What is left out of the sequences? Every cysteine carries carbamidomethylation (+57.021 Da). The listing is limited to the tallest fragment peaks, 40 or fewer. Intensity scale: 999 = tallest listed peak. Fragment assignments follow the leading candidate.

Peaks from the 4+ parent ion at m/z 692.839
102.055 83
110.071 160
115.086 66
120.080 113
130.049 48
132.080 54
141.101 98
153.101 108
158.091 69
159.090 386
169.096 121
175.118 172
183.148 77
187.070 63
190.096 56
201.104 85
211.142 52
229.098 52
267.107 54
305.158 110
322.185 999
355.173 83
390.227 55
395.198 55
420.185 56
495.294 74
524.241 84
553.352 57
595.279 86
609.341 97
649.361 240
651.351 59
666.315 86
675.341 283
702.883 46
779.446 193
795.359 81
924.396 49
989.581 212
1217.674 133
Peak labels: 553.352 (y4+); 779.446 (y6+); 390.227 (y6++); 989.581 (y8+); 495.294 (y8++); 1217.674 (y10+); 609.341 (y10++); 395.198 (b4+); 524.241 (b5+); 595.279 (b6+); 666.315 (b7+); 795.359 (b8+); 924.396 (b9+); 355.173 (internal-PAW); 102.055 (E immonium); 110.071 (H immonium); 159.090 (W immonium)
Interpretation: SAVHEAAEESGEPAWPMPLPEHLRK (good, 90%)
Elemental formula: C122H186N34O38S; Share of listed intensity explained: 39%; Organism: Streptomyces coelicolor; Order not fixed by the main ion series: S1-H4, S10-W15, P16-M17, P18-L19, P20-E21, H22-K25

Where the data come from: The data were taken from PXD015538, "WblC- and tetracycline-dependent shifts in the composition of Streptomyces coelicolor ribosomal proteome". The specimen is from Streptomyces coelicolor A3(2). Sample conditions: strain: A3(2); material: 70S ribosome fraction; genotype: wblC deletion mutant; treatment: tetracycline; dose: 0.25 µg/ml; time: 2 h. The digest was prepared with trypsin. Setup: Q Exactive, HCD.